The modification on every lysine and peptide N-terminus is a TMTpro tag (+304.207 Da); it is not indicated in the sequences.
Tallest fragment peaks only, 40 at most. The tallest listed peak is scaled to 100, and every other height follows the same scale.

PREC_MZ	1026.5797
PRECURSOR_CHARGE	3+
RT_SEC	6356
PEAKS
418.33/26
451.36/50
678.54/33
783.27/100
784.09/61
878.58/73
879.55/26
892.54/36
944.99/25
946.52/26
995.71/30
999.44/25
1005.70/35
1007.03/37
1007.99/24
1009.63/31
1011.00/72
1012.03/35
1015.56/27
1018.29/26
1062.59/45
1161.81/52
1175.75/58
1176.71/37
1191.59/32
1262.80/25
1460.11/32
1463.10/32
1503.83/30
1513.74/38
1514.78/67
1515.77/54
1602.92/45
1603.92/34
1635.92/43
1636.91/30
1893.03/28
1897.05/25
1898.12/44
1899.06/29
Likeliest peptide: NTVLLTWKPPEPAPETPFIYR (confidence 0.90)
Mods: only the fixed ones | Formula: C134[13C]14H227N29[15N]4O37 | Precursor mass error: -2.4 ppm | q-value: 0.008 | Source protein: Obscurin-like protein 1 (OBSL1, O75147) | Taxon: Homo sapiens | Order taken from the database: N1-T6, W7-K8, P9-E11, P12-F18, I19-R21
Peak labels: y3 = 451.36; b8++ = 783.27; b11++ = 944.99; b6 = 946.52; y13 = 1513.74

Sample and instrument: Sample origin: Homo sapiens. Sample details: strain: HEK293T; material: cultured cells; extract: AHA-labelled newly synthesized proteins, streptavidin enrichment. Enzymatic digestion was performed using trypsin. Mass spectrometer: Orbitrap Fusion Lumos. Fragmentation method: CID. Fragment m/z values are accurate only to about 0.5.